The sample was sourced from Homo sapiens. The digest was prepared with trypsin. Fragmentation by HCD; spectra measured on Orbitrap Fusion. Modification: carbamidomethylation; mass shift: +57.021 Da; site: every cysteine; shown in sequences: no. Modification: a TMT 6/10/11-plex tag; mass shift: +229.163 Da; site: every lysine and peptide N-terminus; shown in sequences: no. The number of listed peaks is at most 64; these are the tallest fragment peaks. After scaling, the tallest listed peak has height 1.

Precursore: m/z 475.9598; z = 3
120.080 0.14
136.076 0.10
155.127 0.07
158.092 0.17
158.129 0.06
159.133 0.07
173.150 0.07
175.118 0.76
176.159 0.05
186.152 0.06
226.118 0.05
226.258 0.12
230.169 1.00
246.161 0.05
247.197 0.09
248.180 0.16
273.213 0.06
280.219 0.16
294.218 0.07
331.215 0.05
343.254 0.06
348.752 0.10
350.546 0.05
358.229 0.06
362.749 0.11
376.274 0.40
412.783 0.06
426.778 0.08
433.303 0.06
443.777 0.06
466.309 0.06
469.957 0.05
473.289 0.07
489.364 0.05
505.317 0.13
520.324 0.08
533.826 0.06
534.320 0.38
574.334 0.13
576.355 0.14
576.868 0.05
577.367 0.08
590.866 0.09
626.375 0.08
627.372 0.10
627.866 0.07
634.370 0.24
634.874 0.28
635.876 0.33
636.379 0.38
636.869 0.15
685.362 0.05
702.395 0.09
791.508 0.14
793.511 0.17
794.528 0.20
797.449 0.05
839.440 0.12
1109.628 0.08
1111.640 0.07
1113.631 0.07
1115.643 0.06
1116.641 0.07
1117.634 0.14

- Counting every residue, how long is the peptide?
  A total of 8 residues.

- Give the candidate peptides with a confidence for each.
  #1 KHQTNLAR (confidence 0.99)

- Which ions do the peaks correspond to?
  230.169 cleaved tag | 175.118 y1 | 534.320 b5(2+) | 158.092 y1-NH3 | 574.334 y5 | 839.440 y7 | 362.749 b2(2+) | 702.395 y6 | 590.866 b6(2+) | 626.375 b7(2+) | 426.778 b3(2+) | 473.289 y4 | 294.218 b1(2+) | 685.362 y6-NH3 | 469.957 parent-H2O(3+)

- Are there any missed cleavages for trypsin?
  1, namely after K1.

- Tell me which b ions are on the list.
  b1, b2, b3, b5, b6 and b7.

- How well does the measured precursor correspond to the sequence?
  Theoretical m/z 475.9612; mass error -2.9 ppm.

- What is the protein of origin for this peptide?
  Splicing factor 3A subunit 2 (SF3A2, Q15428), residues 77 to 84.